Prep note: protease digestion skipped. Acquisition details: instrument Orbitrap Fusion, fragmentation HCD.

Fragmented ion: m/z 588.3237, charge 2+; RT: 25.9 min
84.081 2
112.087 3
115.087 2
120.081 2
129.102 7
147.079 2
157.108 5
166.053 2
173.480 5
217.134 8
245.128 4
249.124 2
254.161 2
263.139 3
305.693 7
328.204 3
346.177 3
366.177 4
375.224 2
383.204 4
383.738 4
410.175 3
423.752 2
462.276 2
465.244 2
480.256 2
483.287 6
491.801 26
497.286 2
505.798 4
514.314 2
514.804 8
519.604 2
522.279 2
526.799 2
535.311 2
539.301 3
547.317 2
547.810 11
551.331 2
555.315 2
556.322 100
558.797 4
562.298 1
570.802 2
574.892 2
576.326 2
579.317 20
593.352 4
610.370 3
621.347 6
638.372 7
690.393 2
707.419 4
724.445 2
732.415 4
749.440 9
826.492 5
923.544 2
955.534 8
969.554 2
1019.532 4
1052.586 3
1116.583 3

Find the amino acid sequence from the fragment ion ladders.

Precursor neutral mass is 1174.633 Da (m/z 588.3237, charge state 2+).

y series from the C-terminal end, starting value H2O + H+ (19.018):
y1 166.053: +147.035 = M(+15.99)
y3 410.175: +244.122 = tentatively F + P, or L/I + M, order unknown
y? 1019.532: +609.357 = a stretch that the mass alone does not identify
Going from the last y ion to the whole peptide (MH+): 156.11 = R

b series (read from the N-terminus; start 1.007, a proton):
b2 254.161: +253.154 = tentatively P + R, order unknown
b3 383.204: +129.043 = E
b4 539.301: +156.097 = R
b5 638.372: +99.071 = V

Across the two ladders, b 254.161 to the complement of y 1019.532: 97.05 = P
Across the two ladders, b 638.372 to the complement of y 410.175: 128.10 = K

Result: RPERVK<244.122>M(+15.99), incomplete where a mass is shown.

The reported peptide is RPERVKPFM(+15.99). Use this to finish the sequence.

244.122 Da is PF, whose residues add up to 244.121.
The whole peptide comes to 1174.628 Da, against 1174.633 measured.

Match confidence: confident, 99%
Interpreted peaks: {"Imm-K-NH3": 84.08, "Imm-R-NH3": 112.09, "Imm-F": 120.08, "y1": 166.05, "y2-CH4SO": 249.12, "b2": 254.16, "y3-CH4SO": 346.18, "b3-NH3": 366.18, "b6-NH3^2": 375.22, "b3": 383.20, "b6^2": 383.74, "y3": 410.18, "b7-NH3^2": 423.75, "b8-NH3^2": 497.29, "b8^2": 505.80, "b4-NH3": 522.28, "b4": 539.30, "precursor-CH4SO^2": 556.32, "precursor-H2O^2": 579.32, "PERVK internal": 610.37, "b5-NH3": 621.35, "b5": 638.37, "PERVKP internal": 707.42, "b6-NH3": 749.44, "y8-CH4SO": 955.53, "y8": 1019.53}